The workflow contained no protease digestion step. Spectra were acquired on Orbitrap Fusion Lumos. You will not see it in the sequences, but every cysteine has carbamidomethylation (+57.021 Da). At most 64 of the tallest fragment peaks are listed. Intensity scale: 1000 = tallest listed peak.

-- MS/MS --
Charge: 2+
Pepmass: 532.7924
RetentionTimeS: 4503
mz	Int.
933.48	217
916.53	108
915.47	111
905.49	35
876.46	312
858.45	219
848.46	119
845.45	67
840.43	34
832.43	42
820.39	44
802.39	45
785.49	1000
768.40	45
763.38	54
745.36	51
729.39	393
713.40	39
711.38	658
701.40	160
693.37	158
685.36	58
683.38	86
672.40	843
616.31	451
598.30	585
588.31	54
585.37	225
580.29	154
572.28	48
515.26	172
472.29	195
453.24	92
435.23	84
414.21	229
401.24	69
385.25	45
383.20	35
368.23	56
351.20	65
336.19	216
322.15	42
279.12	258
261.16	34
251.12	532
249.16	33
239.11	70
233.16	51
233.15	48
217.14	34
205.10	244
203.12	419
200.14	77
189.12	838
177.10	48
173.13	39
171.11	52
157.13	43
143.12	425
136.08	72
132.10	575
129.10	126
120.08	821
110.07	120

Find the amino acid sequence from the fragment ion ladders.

A neutral mass of 1063.570 Da follows from the precursor at m/z 532.7924 with charge 2+.

y ladder, read from the C-terminal end, beginning with water plus a proton (19.018):
y1 132.10: +113.08 = L/I
y2 189.12: +57.02 = G
y3 336.19: +147.07 = F
Mass difference, last y ion to MH+: 728.39 = a gap, left open

Take a proton (1.007) as the start and read the b series from the N-terminus:
b? 414.21: +413.20 = a gap, left open
b? 515.26: +101.05 = T
b? 616.31: +101.05 = T
b? 729.39: +113.08 = L/I
b? 876.46: +147.07 = F
b? 933.48: +57.02 = G
Subtracting water and the last b ion from MH+: 113.09 = L/I

These steps get as far as <gap 413.20>TTLFGL, leaving the gaps open. Leu and Ile weigh the same, so both are written L.

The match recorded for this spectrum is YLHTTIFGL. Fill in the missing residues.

YLH weighs 413.206, for the gap of 413.20.
Its calculated mass is 1063.570 Da, and the precursor gives 1063.570.

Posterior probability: 99%
What each peak is:
132.10: y1 +L
189.12: y2 +G
336.19: y3 +F
414.21: b3 +YLH
515.26: b4 +T
616.31: b5 +T
729.39: b6 +I
876.46: b7 +F
933.48: b8 +G
171.11: y2-H2O
598.30: b5-H2O
711.38: b6-H2O
858.45: b7-H2O
915.47: b8-H2O
249.16: a2
588.31: a5
701.40: a6
848.46: a7
905.49: a8
177.10: int FG-CO
205.10: int FG
233.16: int IF-CO
239.11: int HT
261.16: int IF
453.24: int LHTT
110.07: immonium H
120.08: immonium F
136.08: immonium Y